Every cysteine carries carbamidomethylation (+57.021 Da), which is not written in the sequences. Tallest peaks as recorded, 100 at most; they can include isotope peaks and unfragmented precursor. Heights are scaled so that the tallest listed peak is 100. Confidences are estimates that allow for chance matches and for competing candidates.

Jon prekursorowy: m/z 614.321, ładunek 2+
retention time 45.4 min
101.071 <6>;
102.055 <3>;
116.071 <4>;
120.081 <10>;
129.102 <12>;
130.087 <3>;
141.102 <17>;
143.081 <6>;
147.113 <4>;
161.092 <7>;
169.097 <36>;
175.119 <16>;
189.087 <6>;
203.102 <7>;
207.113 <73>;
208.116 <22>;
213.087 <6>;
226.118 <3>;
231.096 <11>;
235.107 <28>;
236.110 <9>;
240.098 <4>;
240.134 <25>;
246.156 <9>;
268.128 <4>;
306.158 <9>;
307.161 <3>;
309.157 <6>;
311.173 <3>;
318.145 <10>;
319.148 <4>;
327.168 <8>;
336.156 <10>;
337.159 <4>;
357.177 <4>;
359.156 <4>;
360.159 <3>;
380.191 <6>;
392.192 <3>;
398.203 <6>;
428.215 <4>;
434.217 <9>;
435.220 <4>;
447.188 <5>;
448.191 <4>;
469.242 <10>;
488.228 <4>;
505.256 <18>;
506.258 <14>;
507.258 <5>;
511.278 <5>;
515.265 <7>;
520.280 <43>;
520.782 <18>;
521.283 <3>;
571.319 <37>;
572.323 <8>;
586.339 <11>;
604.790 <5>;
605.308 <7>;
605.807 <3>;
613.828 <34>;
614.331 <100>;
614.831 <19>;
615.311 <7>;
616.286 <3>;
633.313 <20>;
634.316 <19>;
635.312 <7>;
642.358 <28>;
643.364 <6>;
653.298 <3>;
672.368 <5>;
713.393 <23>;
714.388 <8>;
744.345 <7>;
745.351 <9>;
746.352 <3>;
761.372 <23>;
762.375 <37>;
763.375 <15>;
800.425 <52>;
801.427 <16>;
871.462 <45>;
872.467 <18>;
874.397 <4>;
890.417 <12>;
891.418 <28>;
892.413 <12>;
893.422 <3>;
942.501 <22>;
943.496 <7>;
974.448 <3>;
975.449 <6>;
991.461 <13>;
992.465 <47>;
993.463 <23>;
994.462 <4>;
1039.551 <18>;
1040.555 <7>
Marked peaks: 175.119 (y1 +R); 246.156 (y2 +A); 571.319 (y5 +PVE); 642.358 (y6 +A); 713.393 (y7 +A); 800.425 (y8 +S); 871.462 (y9 +A); 942.501 (y10 +A); 1039.551 (y11 +P); 520.280 (y11(2+)); 189.087 (b2 +ST); 357.177 (b4 +PA); 428.215 (b5 +A); 511.278 (y11-H2O(2+)); 268.128 (b3-H2O); 161.092 (a2); 240.134 (int(PAA)); 327.168 (int(PAAS)); 398.203 (int(PAASA)); 469.242 (int(PAASAA)); 102.055 (imm E); 520.782 (y11(2+) isotope); 521.283 (y11(2+) 2nd isotope); 572.323 (y5 isotope); 643.364 (y6 isotope); 801.427 (y8 isotope); 872.467 (y9 isotope); 943.496 (y10 isotope); 1040.555 (y11 isotope)
Top candidate: STPAASAAPVEAR (95%)
Mods: none; Formula: C51H86N16O19; Calculated monoisotopic mass: 1226.6255 Da; Cleavages seen: 9 of 12; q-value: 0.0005; Order not fixed by the main ion series: S1-T2, P9-E11

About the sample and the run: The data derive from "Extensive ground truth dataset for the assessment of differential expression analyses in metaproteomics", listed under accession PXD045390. Protein digestion was performed with trypsin. The instrument in this experiment was Orbitrap Exploris 480; ions were fragmented by HCD.